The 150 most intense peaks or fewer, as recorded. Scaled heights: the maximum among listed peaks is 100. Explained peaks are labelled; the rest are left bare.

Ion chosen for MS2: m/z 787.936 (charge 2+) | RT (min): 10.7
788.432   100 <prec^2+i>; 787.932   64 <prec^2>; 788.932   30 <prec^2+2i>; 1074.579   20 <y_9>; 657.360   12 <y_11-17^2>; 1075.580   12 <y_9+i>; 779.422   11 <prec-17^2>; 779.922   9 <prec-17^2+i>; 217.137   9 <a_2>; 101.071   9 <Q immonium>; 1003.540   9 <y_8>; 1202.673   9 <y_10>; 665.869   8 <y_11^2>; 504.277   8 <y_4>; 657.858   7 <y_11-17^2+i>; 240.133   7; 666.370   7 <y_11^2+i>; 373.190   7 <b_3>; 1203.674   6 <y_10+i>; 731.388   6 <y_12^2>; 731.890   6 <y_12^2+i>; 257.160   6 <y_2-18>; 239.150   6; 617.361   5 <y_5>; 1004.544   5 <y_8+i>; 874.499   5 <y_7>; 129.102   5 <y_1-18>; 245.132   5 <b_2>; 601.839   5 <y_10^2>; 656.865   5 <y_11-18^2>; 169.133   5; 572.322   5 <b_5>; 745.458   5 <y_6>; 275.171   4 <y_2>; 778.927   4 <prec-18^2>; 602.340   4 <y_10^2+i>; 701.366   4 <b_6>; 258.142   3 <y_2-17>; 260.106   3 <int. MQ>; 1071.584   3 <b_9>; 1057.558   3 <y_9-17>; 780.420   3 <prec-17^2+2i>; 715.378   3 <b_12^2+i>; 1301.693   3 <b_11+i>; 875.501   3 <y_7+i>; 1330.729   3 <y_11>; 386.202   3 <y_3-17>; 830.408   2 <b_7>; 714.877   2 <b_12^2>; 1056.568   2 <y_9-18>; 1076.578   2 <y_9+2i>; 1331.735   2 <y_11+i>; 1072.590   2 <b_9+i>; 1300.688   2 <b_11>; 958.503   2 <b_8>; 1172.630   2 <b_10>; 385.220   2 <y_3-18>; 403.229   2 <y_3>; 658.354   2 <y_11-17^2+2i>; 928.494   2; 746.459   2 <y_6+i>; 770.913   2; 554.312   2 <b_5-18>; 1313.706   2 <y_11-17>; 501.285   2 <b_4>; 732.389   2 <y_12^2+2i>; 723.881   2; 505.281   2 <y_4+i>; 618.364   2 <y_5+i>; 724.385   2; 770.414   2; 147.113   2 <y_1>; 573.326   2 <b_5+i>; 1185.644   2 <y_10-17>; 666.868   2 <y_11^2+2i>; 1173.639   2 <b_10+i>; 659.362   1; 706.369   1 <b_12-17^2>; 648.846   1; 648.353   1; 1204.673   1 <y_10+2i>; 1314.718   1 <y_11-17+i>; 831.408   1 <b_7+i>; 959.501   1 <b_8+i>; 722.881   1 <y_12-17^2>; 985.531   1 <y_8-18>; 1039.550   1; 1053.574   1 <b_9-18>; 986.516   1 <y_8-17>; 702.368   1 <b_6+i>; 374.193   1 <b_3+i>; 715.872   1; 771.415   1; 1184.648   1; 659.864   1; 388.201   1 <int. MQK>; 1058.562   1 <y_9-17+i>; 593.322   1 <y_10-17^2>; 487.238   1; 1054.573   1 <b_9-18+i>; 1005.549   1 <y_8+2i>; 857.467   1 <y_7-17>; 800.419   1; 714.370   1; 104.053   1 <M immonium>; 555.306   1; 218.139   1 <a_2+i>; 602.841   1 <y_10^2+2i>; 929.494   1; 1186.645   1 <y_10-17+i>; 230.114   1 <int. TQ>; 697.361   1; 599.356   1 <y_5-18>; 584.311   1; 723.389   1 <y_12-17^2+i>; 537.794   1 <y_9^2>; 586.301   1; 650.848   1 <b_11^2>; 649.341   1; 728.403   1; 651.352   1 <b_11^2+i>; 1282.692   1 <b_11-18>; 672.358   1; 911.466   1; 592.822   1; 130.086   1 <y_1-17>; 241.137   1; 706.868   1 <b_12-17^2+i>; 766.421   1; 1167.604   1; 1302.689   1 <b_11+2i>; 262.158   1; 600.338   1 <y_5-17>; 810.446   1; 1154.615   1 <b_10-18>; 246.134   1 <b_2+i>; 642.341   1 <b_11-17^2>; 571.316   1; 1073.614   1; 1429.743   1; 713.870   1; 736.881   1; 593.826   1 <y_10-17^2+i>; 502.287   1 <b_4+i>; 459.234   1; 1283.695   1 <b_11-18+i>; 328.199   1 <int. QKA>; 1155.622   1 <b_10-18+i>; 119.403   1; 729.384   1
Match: LMQKAEEKLTQQK, secure, 99%
Elemental formula: C67H119N19O22S
Monoisotopic mass: 1573.8498 Da
Share of listed intensity explained: 90%
Protein match: Chromosome partition protein Smc (Amuc_0706, B2UQ08)
Residues: 228-240
Precursor neutral mass: 1573.857 Da
Residues the ladder does not order: none

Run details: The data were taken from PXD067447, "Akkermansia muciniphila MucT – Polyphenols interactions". The material is from Akkermansia muciniphila ATCC BAA-835. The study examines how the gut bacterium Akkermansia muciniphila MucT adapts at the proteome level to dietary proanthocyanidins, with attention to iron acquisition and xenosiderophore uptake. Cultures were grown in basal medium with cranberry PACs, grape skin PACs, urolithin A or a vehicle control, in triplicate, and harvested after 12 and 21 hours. Sample conditions: strain: MucT (ATCC BAA-835); material: cells; medium: basal medium; treatment: vehicle control; time: 21 h. The proteins underwent trypsin digestion. The peptide ions were fragmented by HCD; the mass spectrometer was Orbitrap Exploris 480.